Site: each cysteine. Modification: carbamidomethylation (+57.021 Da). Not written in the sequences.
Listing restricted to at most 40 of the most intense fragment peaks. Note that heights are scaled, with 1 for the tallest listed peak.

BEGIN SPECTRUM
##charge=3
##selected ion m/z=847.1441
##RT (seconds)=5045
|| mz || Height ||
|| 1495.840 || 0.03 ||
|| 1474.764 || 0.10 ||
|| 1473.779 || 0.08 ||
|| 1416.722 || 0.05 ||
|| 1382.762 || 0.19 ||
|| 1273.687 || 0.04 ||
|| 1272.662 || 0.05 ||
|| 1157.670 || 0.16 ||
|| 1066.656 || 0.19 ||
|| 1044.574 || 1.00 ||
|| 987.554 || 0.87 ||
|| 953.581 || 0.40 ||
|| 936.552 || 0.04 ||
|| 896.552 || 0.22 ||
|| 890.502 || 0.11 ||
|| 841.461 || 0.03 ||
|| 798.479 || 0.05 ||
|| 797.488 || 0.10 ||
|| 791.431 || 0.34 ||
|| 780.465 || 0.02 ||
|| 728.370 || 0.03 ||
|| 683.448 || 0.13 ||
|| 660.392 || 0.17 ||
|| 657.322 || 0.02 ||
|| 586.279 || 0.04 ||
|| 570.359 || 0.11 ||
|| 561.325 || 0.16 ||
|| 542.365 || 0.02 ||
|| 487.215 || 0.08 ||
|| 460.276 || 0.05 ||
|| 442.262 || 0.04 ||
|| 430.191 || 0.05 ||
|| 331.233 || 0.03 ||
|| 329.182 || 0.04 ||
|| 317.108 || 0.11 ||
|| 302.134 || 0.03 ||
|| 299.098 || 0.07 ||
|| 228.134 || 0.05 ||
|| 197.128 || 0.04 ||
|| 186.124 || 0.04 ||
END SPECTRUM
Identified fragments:
mz,ion
1044.574,y10
987.554,y9
953.581,b9
791.431,y7
896.552,b8
1382.762,b14
1066.656,b10
660.392,y6
1157.670,y11
561.325,y5
683.448,b6
317.108,int. GGSD
890.502,y8
570.359,b5
797.488,b7
1473.779,y15
228.134,int. NI
1416.722,y14
460.276,y4
936.552,b9-NH3
197.128,int. PV
329.182,int. LTN
442.262,y4-H2O
331.233,y3
302.134,int. TEA
1495.840,b15
728.370,y15-H2O^2
841.461,precursor-NH3^3
657.322,int. PVMVTE
780.465,b7-NH3
542.365,a5
ID: KLTNIINVGIGGSDLGPVMVTEALK
Chance of being right: 99%
Other possibilities: nothing close
Mods: none | Chemical formula: C112H195N29O35S | Calculated mass: 2538.4091 Da | Error: +0.5 ppm | Backbone bonds with an ion: 16 of 24 | Source protein: Glucose-6-phosphate isomerase (SMACR_00816, A0A8S9A3C7) | Organism: Sordaria macrospora | Precursor neutral mass: 2538.410 Da | Order not shown by the fragments: K1-I5, G12-D14, A23-K25

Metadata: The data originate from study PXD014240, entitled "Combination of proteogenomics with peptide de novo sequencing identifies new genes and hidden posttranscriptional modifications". The biological material was derived from Sordaria macrospora. Conditions of this sample: strain: R19027 (wild type); genotype: wild type; genome: PRJNA391581; material: mycelium; time: 7 days; medium: BMM liquid medium; method: trypsin digestion, pH 8. Protease: trypsin.